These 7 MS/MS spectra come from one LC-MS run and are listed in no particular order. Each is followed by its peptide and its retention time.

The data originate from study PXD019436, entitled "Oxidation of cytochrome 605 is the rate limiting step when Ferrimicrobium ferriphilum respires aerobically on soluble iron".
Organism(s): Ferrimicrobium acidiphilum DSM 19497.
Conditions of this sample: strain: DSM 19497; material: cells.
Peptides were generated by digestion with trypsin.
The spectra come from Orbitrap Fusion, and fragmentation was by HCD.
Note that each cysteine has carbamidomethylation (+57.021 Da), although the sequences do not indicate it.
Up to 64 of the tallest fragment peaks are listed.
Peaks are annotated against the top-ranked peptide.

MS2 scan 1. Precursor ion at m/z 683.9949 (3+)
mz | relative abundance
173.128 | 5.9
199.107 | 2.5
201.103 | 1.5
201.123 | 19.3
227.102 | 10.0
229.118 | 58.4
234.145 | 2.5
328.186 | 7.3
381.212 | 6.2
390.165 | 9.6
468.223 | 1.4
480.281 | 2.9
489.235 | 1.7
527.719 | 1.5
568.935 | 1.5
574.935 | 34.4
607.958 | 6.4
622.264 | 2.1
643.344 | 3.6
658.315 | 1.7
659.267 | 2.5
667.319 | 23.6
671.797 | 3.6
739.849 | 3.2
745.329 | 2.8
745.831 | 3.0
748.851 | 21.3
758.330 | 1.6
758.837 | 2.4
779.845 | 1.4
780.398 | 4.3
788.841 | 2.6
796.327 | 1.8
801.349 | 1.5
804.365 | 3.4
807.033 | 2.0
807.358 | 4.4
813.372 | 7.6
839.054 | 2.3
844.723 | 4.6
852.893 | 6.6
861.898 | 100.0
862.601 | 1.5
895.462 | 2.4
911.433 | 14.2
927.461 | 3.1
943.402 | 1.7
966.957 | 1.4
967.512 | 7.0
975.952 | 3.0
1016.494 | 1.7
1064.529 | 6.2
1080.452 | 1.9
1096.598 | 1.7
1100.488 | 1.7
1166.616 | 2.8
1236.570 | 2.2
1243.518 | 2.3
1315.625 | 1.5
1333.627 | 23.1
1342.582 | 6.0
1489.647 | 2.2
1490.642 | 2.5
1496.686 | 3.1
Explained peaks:
234.145 y(2) +SK
381.212 y(3) +F
480.281 y(4) +V
643.344 y(5) +Y
780.398 y(6) +H
1064.529 y(8) +HF
1236.570 y(10) +GD
1333.627 y(11) +P
667.319 y(11)(2+)
1496.686 y(12) +Y
748.851 y(12)(2+)
813.372 y(13)(2+) +E
861.898 y(14)(2+) +P
574.935 y(14)(3+)
911.433 y(15)(2+) +V
607.958 y(15)(3+)
975.952 y(16)(2+) +E
229.118 b(2) +VE
328.186 b(3) +V
1315.625 y(11)-H2O
658.315 y(11)-H2O(2+)
739.849 y(12)-H2O(2+)
804.365 y(13)-H2O(2+)
852.893 y(14)-H2O(2+)
966.957 y(16)-H2O(2+)
201.123 a(2)
199.107 PE-CO internal
227.102 PE internal
390.165 PEY internal
489.235 VPEY internal
659.267 PEYPGD internal
Call: VEVPEYPGDHFHYVFSK (high)
RT: 30.9 min

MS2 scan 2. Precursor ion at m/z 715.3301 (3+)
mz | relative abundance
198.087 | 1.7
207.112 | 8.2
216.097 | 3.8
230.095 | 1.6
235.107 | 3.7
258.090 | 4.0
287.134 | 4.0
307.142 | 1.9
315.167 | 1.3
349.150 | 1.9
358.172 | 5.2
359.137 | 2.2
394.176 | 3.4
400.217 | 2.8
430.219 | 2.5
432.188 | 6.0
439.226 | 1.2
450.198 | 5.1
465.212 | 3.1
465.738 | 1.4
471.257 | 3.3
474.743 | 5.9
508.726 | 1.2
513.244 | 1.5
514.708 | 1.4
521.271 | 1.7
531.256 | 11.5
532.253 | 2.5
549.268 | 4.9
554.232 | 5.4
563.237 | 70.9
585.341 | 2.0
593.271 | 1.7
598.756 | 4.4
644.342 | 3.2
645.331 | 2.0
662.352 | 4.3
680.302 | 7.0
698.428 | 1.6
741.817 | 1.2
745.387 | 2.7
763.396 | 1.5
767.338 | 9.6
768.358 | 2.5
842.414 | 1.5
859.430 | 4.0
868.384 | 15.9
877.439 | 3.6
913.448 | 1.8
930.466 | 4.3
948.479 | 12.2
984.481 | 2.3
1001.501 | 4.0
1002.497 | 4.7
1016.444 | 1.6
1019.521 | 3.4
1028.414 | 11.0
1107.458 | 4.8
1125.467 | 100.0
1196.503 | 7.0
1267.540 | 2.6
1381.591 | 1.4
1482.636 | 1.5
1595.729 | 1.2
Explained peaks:
307.142 y(2) +CK
394.176 y(3) +S
465.212 y(4) +A
593.271 y(5) +Q
680.302 y(6) +S
767.338 y(7) +S
868.384 y(8) +T
1028.414 y(9) +C
514.708 y(9)(2+)
1125.467 y(10) +P
563.237 y(10)(2+)
1196.503 y(11) +A
598.756 y(11)(2+)
1267.540 y(12) +A
1381.591 y(13) +N
1482.636 y(14) +T
741.817 y(14)(2+)
1595.729 y(15) +I
235.107 b(2) +SF
349.150 b(3) +N
450.198 b(4) +T
549.268 b(5) +V
662.352 b(6) +I
763.396 b(7) +T
877.439 b(8) +N
948.479 b(9) +A
1019.521 b(10) +A
1107.458 y(10)-H2O
554.232 y(10)-H2O(2+)
432.188 b(4)-H2O
531.256 b(5)-H2O
644.342 b(6)-H2O
645.331 b(6)-NH3
745.387 b(7)-H2O
859.430 b(8)-H2O
930.466 b(9)-H2O
1001.501 b(10)-H2O
1002.497 b(10)-NH3
207.112 a(2)
521.271 a(5)
198.087 NT-H2O internal
216.097 NT internal
230.095 PC-CO internal
258.090 PC internal
287.134 TNA internal
315.167 NTV internal
358.172 TNAA internal
359.137 PCT internal
400.217 ITNA internal
Call: SFNTVITNAAPCTSSQASCK (high)
RT: 27.6 min

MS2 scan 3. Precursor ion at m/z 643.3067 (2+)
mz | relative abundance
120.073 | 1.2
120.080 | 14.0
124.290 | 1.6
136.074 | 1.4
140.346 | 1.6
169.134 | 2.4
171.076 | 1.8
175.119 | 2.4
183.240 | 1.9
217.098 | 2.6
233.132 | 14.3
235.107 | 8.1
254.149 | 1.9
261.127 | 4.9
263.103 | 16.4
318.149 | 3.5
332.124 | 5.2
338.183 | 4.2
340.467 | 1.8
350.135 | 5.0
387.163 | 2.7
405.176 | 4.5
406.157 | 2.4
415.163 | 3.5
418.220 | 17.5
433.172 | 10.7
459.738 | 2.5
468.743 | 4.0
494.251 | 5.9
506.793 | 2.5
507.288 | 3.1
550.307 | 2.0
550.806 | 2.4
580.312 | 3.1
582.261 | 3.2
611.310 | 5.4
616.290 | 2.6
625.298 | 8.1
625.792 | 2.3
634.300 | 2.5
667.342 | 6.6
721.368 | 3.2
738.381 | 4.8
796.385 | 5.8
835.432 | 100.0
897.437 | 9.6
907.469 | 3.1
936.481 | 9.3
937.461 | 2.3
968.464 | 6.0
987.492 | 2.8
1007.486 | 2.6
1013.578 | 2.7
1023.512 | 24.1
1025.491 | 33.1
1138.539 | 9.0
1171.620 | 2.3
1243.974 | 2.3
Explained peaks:
175.119 y(1) +R
338.183 y(2) +Y
580.312 y(4) +EI
667.342 y(5) +S
738.381 y(6) +A
835.432 y(7) +P
418.220 y(7)(2+)
936.481 y(8) +T
468.743 y(8)(2+)
1023.512 y(9) +S
1138.539 y(10) +N(deam)
263.103 b(2) +FN(deam)
350.135 b(3) +S
459.738 y(8)-H2O(2+)
332.124 b(3)-H2O
433.172 b(4)-H2O
235.107 a(2)
634.300 precursor-H2O(2+)
120.080 imm. F
136.074 imm. Y
Call: FN(deam)STPASEIYR (high)
RT: 27.8 min

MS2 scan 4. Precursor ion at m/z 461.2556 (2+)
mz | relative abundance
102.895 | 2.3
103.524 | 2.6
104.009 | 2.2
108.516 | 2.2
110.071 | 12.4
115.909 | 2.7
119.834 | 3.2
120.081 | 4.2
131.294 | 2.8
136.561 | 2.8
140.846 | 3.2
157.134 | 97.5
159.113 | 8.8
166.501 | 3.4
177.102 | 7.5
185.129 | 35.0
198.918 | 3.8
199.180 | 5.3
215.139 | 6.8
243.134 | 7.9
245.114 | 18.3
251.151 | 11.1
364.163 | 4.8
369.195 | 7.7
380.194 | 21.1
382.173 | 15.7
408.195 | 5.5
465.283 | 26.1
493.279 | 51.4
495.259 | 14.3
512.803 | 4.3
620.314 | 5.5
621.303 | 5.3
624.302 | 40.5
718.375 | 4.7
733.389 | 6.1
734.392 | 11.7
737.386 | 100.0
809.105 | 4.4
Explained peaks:
245.114 y(2) +PE
382.173 y(3) +H
495.259 y(4) +L
624.302 y(5) +E
737.386 y(6) +I
369.195 y(6)(2+)
185.129 b(2) +AI
364.163 y(3)-H2O
157.134 a(2)
215.139 IE-CO internal
243.134 IE internal
251.151 LH internal
380.194 ELH internal
493.279 IELH internal
110.071 imm. H
Call: AIIELHPE (high)
RT: 29.0 min

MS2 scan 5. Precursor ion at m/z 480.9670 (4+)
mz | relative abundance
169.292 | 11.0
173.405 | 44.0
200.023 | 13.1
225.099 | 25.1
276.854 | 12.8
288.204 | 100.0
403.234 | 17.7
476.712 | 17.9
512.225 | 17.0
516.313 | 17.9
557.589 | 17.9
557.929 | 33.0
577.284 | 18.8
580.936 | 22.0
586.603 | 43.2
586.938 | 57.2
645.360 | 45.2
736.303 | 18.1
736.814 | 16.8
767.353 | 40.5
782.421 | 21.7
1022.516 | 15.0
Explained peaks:
288.204 y(2) +LR
403.234 y(3) +D
516.313 y(4) +I
645.360 y(5) +E
782.421 y(6) +H
767.353 y(13)(2+)
557.589 y(14)(3+) +H
586.603 y(15)(3+) +S
476.712 precursor-NH3(4+)
225.099 SH internal
586.938 y(15)(3+) 13C
Call: YSHHEDGPSQ(deam)HEIDLR (fairly high)
RT: 22.5 min

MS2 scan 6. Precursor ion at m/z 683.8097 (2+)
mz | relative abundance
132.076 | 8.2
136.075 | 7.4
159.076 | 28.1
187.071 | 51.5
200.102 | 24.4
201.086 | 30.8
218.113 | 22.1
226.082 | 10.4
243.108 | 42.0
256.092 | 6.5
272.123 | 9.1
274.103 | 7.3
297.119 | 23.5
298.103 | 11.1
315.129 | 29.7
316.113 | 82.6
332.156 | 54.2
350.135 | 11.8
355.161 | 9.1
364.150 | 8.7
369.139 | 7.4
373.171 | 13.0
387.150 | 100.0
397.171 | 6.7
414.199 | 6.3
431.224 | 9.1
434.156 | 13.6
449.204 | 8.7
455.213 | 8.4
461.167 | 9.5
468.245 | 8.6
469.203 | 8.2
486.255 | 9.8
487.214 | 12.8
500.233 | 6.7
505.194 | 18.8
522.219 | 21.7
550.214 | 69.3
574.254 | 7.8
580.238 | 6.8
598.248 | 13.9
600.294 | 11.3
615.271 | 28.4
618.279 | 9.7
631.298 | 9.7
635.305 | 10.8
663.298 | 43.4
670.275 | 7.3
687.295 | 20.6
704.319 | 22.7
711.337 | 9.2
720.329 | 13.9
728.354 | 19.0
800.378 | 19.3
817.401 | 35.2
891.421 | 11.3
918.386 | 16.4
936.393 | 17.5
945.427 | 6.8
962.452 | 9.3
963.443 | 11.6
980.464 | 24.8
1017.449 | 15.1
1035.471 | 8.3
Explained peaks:
218.113 y(2) +QA
332.156 y(3) +N
431.224 y(4) +V
704.319 y(7) +GDT
817.401 y(8) +L
980.464 y(9) +Y
187.071 b(2) +DA
316.113 b(3) +E
387.150 b(4) +A
550.214 b(5) +Y
663.298 b(6) +L
936.393 b(9) +GDT
200.102 y(2)-H2O
201.086 y(2)-NH3
315.129 y(3)-NH3
414.199 y(4)-NH3
687.295 y(7)-NH3
800.378 y(8)-NH3
962.452 y(9)-H2O
963.443 y(9)-NH3
298.103 b(3)-H2O
369.139 b(4)-H2O
918.386 b(9)-H2O
1017.449 b(10)-H2O
159.076 a(2)
522.219 a(5)
635.305 a(6)
243.108 NQ internal
256.092 GDT-H2O internal
272.123 AEA internal
274.103 GDT internal
364.150 EAY internal
373.171 GDTV internal
449.204 YLGD internal
136.075 imm. Y
Call: DAEAYLGDTVNQA (high)
RT: 33.3 min

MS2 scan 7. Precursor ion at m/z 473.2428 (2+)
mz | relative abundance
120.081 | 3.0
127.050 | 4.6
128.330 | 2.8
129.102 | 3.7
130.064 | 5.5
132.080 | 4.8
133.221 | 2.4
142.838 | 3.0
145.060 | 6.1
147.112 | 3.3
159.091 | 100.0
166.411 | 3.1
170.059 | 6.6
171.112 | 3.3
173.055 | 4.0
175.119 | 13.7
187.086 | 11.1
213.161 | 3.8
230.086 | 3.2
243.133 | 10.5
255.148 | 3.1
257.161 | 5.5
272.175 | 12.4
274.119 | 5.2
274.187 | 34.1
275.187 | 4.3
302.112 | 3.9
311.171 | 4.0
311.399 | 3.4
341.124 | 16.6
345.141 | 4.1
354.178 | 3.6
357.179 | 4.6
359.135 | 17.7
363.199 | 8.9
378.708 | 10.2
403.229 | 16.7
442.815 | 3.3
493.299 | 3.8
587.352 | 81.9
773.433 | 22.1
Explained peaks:
175.119 y(1) +R
274.187 y(2) +V
403.229 y(3) +E
587.352 y(5) +LA
773.433 y(6) +W
173.055 b(2) +GD
359.135 b(3) +W
257.161 y(2)-NH3
378.708 y(6)-NH3(2+)
341.124 b(3)-H2O
145.060 a(2)
274.119 DW-CO internal
302.112 DW internal
159.091 imm. W
Call: GDWLAEVR (high)
RT: 32.2 min